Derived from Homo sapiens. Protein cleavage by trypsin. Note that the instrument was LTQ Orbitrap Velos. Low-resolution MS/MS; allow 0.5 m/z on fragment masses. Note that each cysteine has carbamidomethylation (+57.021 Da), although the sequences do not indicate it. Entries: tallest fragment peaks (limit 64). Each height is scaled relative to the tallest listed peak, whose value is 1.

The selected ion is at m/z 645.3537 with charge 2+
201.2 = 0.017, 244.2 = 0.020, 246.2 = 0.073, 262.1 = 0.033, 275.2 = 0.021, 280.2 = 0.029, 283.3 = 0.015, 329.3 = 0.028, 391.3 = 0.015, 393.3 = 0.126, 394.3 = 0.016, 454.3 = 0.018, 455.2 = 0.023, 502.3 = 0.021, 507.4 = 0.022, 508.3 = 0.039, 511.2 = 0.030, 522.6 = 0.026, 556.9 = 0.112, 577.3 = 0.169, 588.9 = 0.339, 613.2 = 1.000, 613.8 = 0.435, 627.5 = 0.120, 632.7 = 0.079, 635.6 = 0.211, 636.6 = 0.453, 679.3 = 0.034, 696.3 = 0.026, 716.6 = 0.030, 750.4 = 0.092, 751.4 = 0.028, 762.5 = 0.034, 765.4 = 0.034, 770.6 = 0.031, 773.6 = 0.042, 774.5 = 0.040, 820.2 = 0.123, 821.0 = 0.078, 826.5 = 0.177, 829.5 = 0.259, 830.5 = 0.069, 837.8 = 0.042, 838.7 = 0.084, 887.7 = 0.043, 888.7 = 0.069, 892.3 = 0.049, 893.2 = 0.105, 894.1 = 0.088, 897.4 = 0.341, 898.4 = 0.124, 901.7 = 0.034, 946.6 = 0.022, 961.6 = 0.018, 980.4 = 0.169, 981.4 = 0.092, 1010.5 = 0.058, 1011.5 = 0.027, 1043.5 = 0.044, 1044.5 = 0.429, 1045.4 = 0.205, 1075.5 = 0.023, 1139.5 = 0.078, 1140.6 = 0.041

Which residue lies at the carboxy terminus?
That is lysine (K).

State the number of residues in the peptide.
10 residues in total.

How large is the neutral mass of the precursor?
1288.693 Da = 2 × (m/z − 1.00728).

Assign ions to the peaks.
246.2: b_2, 262.1: y_2-H2O, 280.2: y_2, 393.3: y_3 or b_3, 508.3: y_4, 588.9: y_9²⁺, 636.6: precursor-H2O²⁺, 750.4: y_6, 751.4: y_6+i, 765.4: b_6-NH3, 897.4: y_7, 898.4: y_7+i, 1010.5: b_8, 1011.5: b_8+i, 1044.5: y_8, 1045.4: y_8+i, 1139.5: b_9, 1140.6: b_9+i

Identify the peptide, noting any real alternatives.
IK[Label:2H(4)]M[Oxidation]FNQDIEK[Label:2H(4)], firm, 99%